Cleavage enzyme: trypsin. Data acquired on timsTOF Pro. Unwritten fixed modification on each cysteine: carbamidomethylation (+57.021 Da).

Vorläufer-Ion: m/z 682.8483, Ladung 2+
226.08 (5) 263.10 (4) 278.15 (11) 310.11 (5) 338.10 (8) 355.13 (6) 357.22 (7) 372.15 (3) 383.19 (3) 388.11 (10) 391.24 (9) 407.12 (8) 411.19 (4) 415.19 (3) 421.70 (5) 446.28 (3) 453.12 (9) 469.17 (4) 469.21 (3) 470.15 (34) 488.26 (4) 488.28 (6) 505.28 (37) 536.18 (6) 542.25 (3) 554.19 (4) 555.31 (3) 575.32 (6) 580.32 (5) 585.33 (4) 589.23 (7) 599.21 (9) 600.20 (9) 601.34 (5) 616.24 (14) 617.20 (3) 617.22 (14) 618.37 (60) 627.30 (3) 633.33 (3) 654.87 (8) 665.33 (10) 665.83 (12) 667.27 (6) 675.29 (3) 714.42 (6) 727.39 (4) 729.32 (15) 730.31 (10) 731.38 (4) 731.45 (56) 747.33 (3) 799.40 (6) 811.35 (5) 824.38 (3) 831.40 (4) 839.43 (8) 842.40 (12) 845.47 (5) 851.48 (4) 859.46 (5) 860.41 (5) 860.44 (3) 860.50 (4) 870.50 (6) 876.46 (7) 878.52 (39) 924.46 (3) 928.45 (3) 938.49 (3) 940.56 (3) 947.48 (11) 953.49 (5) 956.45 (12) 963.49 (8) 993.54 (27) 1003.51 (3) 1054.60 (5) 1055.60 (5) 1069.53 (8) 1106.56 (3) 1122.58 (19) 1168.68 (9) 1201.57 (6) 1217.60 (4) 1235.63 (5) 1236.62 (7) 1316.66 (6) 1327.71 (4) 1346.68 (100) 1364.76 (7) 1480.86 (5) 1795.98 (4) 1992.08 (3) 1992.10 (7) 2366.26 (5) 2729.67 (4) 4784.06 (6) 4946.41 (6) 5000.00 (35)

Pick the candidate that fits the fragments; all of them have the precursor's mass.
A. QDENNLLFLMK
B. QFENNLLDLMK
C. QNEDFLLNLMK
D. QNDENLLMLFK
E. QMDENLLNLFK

C (QNEDFLLNLMK). Matches (b and y ions) = 4 for A, 3 for B, 12 for C, 3 for D and 1 for E.

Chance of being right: 99%
Interpreted peaks: 226.08 b2-NH3, 263.10 DF internal, 278.15 y2, 355.13 b3-NH3, 372.15 b3, 391.24 y3, 469.17 b4-H2O, 470.15 b4-NH3, 488.26 y4-NH3, 505.28 y4, 601.34 y5-NH3, 616.24 b5-H2O, 617.22 b5-NH3, 618.37 y5, 714.42 y6-NH3, 729.32 b6-H2O, 730.31 b6-NH3, 731.45 y6, 747.33 b6, 842.40 b7-H2O, 860.41 b7, 878.52 y7, 956.45 b8-H2O, 993.54 y8, 1069.53 b9-H2O, 1122.58 y9, 1201.57 b10-NH3, 1236.62 y10